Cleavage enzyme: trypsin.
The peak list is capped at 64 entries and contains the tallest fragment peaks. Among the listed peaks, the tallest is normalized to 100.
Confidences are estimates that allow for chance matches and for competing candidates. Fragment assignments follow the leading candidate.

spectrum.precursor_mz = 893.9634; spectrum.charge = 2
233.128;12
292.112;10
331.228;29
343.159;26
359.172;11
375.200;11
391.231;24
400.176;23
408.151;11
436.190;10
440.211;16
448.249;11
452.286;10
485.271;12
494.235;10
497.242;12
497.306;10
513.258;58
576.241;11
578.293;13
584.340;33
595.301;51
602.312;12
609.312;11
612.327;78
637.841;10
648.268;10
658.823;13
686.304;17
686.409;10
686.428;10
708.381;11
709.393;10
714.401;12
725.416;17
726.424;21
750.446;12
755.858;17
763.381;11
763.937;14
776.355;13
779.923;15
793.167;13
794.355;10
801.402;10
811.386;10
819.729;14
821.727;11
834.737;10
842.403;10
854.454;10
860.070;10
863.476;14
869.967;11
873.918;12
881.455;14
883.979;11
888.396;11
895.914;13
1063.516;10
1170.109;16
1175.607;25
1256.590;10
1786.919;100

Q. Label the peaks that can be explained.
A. 331.228: y(3); 343.159: b(3); 400.176: b(4); 485.271: a(5); 513.258: b(5); 584.340: a(6); 595.301: b(6)-NH3; 612.327: b(6); 637.841: y(12)^2; 686.428: y(7); 708.381: b(7)-NH3; 725.416: b(7); 854.454: b(8); 1175.607: y(11); 1786.919: parent

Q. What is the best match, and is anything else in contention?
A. DNLGLVIEC(+57.02)SGANIALK
Confidence in the match: near certain, 99%
Next best: none

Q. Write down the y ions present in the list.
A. y3, y7, y11 and y12.

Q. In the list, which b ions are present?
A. b3, b4, b5, b6, b7 and b8.

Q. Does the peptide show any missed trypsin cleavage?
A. There are none.